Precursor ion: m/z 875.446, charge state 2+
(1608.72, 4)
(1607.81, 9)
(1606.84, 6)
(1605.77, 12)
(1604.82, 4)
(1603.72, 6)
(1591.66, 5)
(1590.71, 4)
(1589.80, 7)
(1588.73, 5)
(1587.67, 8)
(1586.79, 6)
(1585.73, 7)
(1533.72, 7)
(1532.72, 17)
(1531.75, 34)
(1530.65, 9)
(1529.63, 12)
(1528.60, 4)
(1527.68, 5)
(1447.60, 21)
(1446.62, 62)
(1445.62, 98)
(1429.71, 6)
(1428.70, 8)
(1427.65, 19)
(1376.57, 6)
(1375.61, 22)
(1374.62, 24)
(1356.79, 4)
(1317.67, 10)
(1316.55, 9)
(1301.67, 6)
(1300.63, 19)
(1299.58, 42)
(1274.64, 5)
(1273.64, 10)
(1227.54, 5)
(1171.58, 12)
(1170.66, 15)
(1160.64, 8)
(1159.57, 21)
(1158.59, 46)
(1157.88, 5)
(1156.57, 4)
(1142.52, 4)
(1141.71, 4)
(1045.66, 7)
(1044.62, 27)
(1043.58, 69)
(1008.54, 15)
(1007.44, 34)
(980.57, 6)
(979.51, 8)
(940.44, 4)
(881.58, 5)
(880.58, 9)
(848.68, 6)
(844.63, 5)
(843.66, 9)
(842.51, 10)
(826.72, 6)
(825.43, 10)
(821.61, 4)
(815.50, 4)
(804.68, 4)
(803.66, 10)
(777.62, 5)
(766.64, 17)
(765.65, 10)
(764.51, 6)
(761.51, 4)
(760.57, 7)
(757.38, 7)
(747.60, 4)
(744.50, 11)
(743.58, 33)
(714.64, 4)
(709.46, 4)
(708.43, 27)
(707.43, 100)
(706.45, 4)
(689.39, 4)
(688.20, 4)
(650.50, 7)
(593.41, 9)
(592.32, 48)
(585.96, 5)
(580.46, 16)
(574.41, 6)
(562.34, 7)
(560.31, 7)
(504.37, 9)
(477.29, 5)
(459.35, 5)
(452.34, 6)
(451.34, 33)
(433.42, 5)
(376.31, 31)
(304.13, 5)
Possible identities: {"(itraq8)-ATDDYHYEK(itraq8)": 0.99}
Modifications: an iTRAQ 8-plex tag on the N-terminus and an iTRAQ 8-plex tag on K9
Backbone bonds with an ion: 8 of 8
Protein: Uncharacterized protein RGD1305178 (C3h9orf78, A6JU12)
Protein positions: 273-281
Precursor neutral mass: 1748.877 Da
Annotation: 451.34 -> y1, 580.46 -> y2, 743.58 -> y3, 880.58 -> y4, 1043.58 -> y5, 1158.59 -> y6, 1273.64 -> y7, 1374.62 -> y8, 376.31 -> b1, 477.29 -> b2, 592.32 -> b3, 707.43 -> b4, 1007.44 -> b6, 504.37 -> b6 2+, 1170.66 -> b7, 1299.58 -> b8, 433.42 -> y1-H2O, 562.34 -> y2-H2O, 459.35 -> b2-H2O, 574.41 -> b3-H2O, 979.51 -> a6, 452.34 -> y1 iso1, 593.41 -> b3 iso1, 708.43 -> b4 iso1, 744.50 -> y3 iso1, 881.58 -> y4 iso1, 1008.54 -> b6 iso1, 1044.62 -> y5 iso1, 1159.57 -> y6 iso1, 1171.58 -> b7 iso1, 1274.64 -> y7 iso1, 1300.63 -> b8 iso1, 1375.61 -> y8 iso1

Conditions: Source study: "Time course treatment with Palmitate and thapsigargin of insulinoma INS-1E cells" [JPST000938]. The origin of the sample is Rattus rattus. The protease used was trypsin. Instrument: LTQ Orbitrap Velos (fragmentation by CID). Low-resolution MS/MS; allow 0.5 m/z on fragment masses.